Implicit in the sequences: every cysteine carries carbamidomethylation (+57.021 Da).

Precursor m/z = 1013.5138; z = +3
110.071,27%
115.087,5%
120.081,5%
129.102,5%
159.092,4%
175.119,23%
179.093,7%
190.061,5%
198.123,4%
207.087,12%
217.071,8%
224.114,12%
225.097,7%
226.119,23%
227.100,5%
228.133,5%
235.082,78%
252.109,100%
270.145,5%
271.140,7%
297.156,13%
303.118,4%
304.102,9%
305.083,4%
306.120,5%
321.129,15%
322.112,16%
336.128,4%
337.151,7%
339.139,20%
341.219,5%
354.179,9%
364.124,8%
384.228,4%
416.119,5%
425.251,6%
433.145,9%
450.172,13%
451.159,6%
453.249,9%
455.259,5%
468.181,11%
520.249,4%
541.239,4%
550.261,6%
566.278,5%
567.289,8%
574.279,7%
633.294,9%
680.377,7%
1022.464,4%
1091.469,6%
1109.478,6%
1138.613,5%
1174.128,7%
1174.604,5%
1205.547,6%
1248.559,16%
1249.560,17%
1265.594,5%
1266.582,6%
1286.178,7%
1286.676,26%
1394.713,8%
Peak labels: {"y1 +R": 175.119, "y7^2": 520.249, "y9 +PE": 1265.594, "y9^2": 633.294, "y22^2": 1286.178, "b2 +NH": 252.109, "b3 +S": 339.139, "b4 +E": 468.181, "b11^2": 574.279, "y5-H2O^2": 354.179, "y7-NH3": 1022.464, "y9-NH3": 1248.559, "b2-NH3": 235.082, "b3-H2O": 321.129, "b3-NH3": 322.112, "b4-H2O": 450.172, "b4-NH3": 451.159, "a2": 224.114, "int PQ-CO": 198.123, "int HS-H2O": 207.087, "int HS": 225.097, "int PQ": 226.119, "int EP": 227.100, "int NL": 228.133, "int GVN": 271.140, "int PQA": 297.156, "int NLL": 341.219, "int PQAGV": 453.249, "int PEWQ": 541.239, "int PQAGVN": 567.289, "imm. H": 110.071, "imm. F": 120.081, "imm. W": 159.092, "y9-NH3 isotope": 1249.560}
Matches:
#1 NHSEPQAGVNLLLSSLIPEWQSCFRR (fairly high)
Chemical formula: C133H208N40O40S
Theoretical neutral mass: 3037.5192 Da
Share of listed intensity explained: 72%
Cleavages seen: 7 of 25

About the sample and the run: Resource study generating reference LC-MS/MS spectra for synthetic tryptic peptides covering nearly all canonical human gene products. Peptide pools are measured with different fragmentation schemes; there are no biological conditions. The fragmentation method was HCD. The sample consists of synthetic peptides.